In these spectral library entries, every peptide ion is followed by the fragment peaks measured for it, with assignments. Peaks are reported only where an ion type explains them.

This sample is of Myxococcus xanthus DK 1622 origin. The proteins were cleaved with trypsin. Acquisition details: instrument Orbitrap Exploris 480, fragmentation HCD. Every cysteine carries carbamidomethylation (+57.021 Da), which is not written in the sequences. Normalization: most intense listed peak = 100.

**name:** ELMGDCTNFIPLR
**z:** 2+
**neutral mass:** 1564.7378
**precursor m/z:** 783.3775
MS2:
> 304.10|11% <internal MGD>
> 356.16|6% <b3-H2O>
> 368.23|5% <y3-NH3>
> 385.26|100% <y3>
> 464.13|3% <internal MGDC>
> 498.34|15% <y4>
> 528.21|4% <b5-H2O>
> 645.41|8% <y5>
> 742.42|4% <y6-NH3>
> 759.45|14% <y6>
> 860.50|14% <y7>
> 1020.53|19% <y8>
> 1050.40|8% <b9-H2O>
> 1135.56|8% <y9>
> 1192.58|39% <y10>
> 1323.62|18% <y11>
Probability: 0.99

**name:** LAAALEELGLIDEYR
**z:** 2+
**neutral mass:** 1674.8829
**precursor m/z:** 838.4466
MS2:
> 256.17|40% <b3>
> 299.21|18% <a4>
> 314.17|5% <internal ALE>
> 327.20|35% <b4>
> 338.18|14% <y2>
> 372.18|6% <internal LEE>
> 412.29|10% <a5>
> 440.29|9% <b5>
> 467.23|11% <y3>
> 582.25|19% <y4>
> 695.34|24% <y5>
> 698.38|13% <b7>
> 808.42|17% <y6>
> 829.43|5% <precursor-H2O(2+)>
> 865.44|100% <y7>
> 978.52|45% <y8>
> 1089.56|5% <y9-H2O>
> 1107.57|45% <y9>
> 1218.59|6% <y10-H2O>
> 1236.61|63% <y10>
> 1349.69|42% <y11>
> 1420.73|21% <y12>
> 1491.77|8% <y13>
Probability: 0.99

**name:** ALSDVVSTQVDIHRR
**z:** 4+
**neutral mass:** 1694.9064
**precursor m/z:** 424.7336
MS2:
> 284.12|4% <internal SDV-H2O>
> 291.19|19% <y4(2+)>
> 302.14|12% <internal SDV>
> 316.15|4% <internal LSD>
> 348.70|3% <y5(2+)>
> 369.18|4% <b4-H2O>
> 387.19|7% <b4>
> 398.24|10% <y6(2+)>
> 415.22|3% <internal LSDV>
> 416.22|6% <internal VSTQ>
> 453.75|6% <y7-NH3(2+)>
> 458.26|8% <a5>
> 462.26|18% <y7(2+)>
> 486.26|10% <b5>
> 503.78|4% <y8-H2O(2+)>
> 512.79|20% <y8(2+)>
> 547.30|5% <y9-H2O(2+)>
> 547.79|7% <y9-NH3(2+)>
> 556.30|100% <y9(2+)>
> 581.36|4% <y4>
> 596.83|6% <y10-H2O(2+)>
> 597.32|5% <y10-NH3(2+)>
> 605.84|23% <y10(2+)>
> 655.37|11% <y11(2+)>
Probability: 0.99

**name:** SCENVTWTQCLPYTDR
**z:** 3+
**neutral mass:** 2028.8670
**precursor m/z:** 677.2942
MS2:
> 260.14|3% <internal TW-CO>
> 288.13|6% <internal TW>
> 326.16|19% <y5(2+)>
> 377.11|3% <b3>
> 390.14|3% <internal TQC>
> 391.20|6% <y3>
> 491.16|6% <b4>
> 517.74|4% <y8-H2O(2+)>
> 554.26|8% <y4>
> 562.23|4% <a5>
> 572.22|2% <b5-H2O>
> 573.19|4% <b5-NH3>
> 590.22|16% <b5>
> 634.28|3% <y5-NH3>
> 651.31|100% <y5>
> 673.26|5% <b6-H2O>
> 674.25|3% <b6-NH3>
> 691.27|7% <b6>
> 764.39|18% <y6>
> 859.34|5% <b7-H2O>
> 877.34|4% <b7>
> 924.42|31% <y7>
> 1035.45|3% <y8-NH3>
> 1052.48|11% <y8>
> 1153.53|8% <y9>
Probability: 0.99

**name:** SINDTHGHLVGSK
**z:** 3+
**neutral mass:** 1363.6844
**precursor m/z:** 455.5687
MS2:
> 273.16|1% <y3-H2O>
> 291.17|17% <y3>
> 390.24|8% <y4>
> 417.74|13% <y8(2+)>
> 426.56|3% <y12(3+)>
> 449.57|2% <precursor-H2O(3+)>
> 449.89|2% <precursor-NH3(3+)>
> 459.25|2% <y9-H2O(2+)>
> 468.18|3% <internal NDTH>
> 468.26|20% <y9(2+)>
> 503.32|6% <y5>
> 516.77|2% <y10-H2O(2+)>
> 517.26|1% <y10-NH3(2+)>
> 525.77|13% <y10(2+)>
> 573.79|13% <y11-H2O(2+)>
> 574.28|25% <y11-NH3(2+)>
> 582.79|100% <y11(2+)>
> 639.33|4% <y12(2+)>
> 640.38|4% <y6>
> 697.40|19% <y7>
> 834.46|9% <y8>
> 935.51|3% <y9>
Probability: 0.99